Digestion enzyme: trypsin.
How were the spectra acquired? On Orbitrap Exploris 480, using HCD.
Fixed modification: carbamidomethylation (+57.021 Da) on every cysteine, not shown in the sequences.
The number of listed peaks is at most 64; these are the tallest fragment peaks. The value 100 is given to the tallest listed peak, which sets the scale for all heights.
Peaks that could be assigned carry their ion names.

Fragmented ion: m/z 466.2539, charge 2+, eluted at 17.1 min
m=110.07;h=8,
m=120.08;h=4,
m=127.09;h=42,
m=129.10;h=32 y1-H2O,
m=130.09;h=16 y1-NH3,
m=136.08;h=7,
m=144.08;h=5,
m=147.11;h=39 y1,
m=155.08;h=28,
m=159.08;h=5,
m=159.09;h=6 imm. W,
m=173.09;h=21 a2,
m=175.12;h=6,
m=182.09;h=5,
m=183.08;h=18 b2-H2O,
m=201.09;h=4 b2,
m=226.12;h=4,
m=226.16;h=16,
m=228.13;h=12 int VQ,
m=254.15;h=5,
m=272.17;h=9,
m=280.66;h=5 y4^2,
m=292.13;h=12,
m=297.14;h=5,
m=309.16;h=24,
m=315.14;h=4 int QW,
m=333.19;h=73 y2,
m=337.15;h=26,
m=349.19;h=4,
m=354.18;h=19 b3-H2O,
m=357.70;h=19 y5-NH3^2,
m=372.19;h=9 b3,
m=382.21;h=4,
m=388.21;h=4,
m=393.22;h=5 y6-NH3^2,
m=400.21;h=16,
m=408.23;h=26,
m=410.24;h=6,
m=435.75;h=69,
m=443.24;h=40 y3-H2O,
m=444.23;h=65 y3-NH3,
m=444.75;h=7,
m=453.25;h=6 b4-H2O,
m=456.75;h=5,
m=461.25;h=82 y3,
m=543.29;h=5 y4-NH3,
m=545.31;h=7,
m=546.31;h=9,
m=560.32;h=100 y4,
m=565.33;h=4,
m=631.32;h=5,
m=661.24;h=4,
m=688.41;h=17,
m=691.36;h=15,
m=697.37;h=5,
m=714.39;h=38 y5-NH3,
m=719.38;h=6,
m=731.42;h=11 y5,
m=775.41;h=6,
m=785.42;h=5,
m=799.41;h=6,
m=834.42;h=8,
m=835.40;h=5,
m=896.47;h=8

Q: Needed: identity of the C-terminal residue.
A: That is lysine (K).

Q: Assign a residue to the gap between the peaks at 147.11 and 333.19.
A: Observed 186.08, residue mass 186.08, matched to tryptophan (W).

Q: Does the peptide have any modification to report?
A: Yes. The peptide carries the following: carbamylation on K3.

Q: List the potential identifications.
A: EAK(carb)VQWK
Reliability: 0.90